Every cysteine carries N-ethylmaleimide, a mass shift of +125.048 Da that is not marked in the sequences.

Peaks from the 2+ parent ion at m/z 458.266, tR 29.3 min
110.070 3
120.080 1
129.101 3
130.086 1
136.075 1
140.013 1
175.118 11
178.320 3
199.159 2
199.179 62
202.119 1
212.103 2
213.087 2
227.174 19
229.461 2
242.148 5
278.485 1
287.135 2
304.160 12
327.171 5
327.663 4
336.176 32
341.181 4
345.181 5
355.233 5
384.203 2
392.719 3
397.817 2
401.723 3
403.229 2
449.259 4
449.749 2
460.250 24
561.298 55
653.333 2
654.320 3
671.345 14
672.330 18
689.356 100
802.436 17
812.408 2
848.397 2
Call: LLQTGVER 99%
Matched intensity: 89% | Bond coverage: 7 of 7 | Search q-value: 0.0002 | Measured neutral mass: 914.517 Da
Labelled peaks:
- y1, 175.118
- a2, 199.179
- b2, 227.174
- internal-LQ, 242.148
- y2-NH3, 287.135
- y2, 304.160
- y6-H2O(2+), 336.176
- y6(2+), 345.181
- b3, 355.233
- y7-H2O(2+), 392.719
- y7(2+), 401.723
- y3, 403.229
- precursor-H2O(2+), 449.259
- precursor-NH3(2+), 449.749
- y4, 460.250
- y5, 561.298
- y6-H2O, 671.345
- y6-NH3, 672.330
- y6, 689.356
- y7, 802.436

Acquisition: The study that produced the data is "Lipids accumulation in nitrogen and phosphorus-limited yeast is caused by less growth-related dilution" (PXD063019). The study covers Yarrowia lipolytica and Rhodotorula toruloides. Sample details: strain: IFO0880; material: cells; method: label-free data-dependent acquisition, Orbitrap Fusion Lumos. Digestion: trypsin. Tandem mass spectra were obtained by HCD.